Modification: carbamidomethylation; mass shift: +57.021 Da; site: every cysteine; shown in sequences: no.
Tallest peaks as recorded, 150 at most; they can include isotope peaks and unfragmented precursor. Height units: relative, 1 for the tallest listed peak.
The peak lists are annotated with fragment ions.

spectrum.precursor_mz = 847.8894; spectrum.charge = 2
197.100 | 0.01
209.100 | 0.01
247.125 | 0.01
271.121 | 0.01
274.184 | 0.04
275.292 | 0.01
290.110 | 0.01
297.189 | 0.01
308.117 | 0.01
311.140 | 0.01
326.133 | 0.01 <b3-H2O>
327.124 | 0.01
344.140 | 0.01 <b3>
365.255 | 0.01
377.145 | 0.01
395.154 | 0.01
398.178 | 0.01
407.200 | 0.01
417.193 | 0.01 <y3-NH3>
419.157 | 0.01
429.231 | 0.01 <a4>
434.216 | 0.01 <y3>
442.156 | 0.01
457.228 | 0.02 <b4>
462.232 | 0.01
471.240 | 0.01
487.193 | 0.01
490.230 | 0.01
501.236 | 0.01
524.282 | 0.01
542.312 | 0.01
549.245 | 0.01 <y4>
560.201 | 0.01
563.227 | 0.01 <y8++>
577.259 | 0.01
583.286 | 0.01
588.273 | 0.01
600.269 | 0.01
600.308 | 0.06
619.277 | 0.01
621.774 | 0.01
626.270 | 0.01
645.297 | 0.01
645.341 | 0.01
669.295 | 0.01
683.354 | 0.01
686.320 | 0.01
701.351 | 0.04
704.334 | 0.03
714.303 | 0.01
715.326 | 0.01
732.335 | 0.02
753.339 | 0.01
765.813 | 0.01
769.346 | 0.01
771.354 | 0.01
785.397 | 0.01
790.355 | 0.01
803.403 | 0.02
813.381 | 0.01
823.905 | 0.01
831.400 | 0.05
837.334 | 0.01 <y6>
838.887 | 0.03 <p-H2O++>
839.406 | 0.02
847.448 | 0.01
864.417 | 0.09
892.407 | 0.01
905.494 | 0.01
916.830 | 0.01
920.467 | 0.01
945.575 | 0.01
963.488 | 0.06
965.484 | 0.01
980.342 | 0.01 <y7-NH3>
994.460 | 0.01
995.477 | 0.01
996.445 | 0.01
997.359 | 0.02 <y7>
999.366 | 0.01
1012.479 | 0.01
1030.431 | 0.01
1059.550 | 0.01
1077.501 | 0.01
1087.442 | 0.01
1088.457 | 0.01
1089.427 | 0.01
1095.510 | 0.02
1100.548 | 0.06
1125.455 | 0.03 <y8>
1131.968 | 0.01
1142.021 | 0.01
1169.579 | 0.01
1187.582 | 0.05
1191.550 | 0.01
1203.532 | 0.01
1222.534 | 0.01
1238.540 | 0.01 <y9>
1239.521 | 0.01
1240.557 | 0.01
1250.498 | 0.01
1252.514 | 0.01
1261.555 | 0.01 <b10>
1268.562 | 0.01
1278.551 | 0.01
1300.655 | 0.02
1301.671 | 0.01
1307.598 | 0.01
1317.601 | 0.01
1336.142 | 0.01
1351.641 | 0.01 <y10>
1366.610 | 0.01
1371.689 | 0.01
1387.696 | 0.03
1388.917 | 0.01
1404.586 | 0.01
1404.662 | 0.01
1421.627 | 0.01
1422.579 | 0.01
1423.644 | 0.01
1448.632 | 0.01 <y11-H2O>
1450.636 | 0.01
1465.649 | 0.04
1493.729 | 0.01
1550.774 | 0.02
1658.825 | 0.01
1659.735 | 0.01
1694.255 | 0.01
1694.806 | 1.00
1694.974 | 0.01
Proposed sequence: EVDLLKCCQDQMR 90%
Share of listed intensity explained: 9% | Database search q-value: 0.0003 | From protein: Tektin-5 (Tekt5, G5E8A8) | Taxon: Mus musculus | Precursor neutral mass: 1693.764 Da | Order not shown by the fragments: E1-D3, C8-Q9, Q11-R13

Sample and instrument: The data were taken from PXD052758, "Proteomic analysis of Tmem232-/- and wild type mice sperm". The sample was sourced from Mus musculus. Sample conditions: material: sperm from caudal epididymis; time: 8 weeks old; multiplexed genotypes: Tmem232 knockout and wild type. Enzyme used for proteolysis: trypsin. Measurements were performed with timsTOF Pro as the instrument. Multiply charged fragments may be listed at their singly charged m/z, since the data were charge-deconvoluted.